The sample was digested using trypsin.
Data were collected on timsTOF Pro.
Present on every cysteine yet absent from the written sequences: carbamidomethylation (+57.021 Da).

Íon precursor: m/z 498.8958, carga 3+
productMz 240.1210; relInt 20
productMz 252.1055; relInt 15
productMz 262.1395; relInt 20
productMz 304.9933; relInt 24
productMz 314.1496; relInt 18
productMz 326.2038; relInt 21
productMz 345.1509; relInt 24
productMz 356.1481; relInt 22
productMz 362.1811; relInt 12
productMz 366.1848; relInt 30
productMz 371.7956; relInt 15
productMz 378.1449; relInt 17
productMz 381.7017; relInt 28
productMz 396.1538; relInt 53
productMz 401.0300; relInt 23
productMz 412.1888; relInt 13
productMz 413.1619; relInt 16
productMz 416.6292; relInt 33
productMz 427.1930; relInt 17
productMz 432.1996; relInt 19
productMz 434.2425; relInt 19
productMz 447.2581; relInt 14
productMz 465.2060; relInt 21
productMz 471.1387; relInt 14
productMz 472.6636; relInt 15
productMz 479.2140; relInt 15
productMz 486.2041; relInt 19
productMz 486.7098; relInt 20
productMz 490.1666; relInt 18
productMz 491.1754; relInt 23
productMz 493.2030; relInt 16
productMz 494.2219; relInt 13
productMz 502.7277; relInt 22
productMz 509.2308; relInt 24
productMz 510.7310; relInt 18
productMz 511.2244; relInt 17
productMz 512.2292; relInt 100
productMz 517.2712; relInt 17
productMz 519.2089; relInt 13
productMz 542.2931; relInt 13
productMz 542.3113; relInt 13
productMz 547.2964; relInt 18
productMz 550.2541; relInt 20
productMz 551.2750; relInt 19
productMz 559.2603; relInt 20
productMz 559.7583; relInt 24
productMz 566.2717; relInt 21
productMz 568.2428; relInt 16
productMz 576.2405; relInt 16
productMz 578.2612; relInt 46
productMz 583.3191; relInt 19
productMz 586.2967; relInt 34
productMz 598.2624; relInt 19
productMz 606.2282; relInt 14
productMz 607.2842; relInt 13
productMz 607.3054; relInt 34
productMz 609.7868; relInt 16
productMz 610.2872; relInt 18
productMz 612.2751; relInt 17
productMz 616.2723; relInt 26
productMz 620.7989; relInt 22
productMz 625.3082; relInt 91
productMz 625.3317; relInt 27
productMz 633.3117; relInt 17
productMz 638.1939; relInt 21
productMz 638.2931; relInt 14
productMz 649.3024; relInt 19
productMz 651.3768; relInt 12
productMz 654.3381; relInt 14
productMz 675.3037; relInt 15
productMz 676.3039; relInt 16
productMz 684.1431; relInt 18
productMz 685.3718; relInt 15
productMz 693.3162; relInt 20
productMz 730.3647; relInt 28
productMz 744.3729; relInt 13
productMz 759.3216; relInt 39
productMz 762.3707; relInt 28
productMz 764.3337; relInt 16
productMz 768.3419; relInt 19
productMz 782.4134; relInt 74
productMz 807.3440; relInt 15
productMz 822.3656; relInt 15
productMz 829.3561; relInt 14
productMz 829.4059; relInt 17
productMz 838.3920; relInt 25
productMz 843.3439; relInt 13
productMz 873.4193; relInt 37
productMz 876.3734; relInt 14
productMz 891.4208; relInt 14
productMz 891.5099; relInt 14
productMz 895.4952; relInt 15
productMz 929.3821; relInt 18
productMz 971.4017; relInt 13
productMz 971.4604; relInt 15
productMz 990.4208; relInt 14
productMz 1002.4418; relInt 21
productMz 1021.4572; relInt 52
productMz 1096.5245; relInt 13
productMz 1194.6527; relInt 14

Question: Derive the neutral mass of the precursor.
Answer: With 1.00728 as the proton mass, (m/z − 1.00728) × 3 = 1493.666 Da.

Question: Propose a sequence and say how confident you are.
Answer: EFTPEEHLSYDK (prob. 0.99)

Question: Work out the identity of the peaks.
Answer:
y2	262.1395
internal LSYD	479.2140
internal PEEH	493.2030
y4-H2O	494.2219
internal EEHL	509.2308
y8(2+)	510.7310
y4	512.2292
y9-H2O(2+)	550.2541
y9(2+)	559.2603
y9(2+) iso1	559.7583
y5-H2O	607.3054
y10(2+)	609.7868
y10(2+) iso1	610.2872
y5	625.3082
internal PEEHLS	693.3162
y6-H2O	744.3729
y6	762.3707
y7-H2O	873.4193
y7	891.4208
y8-H2O	1002.4418

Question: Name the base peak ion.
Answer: Assignment for m/z 512.2292: y4, i.e. the last 4 residues (SYDK), charge 1+.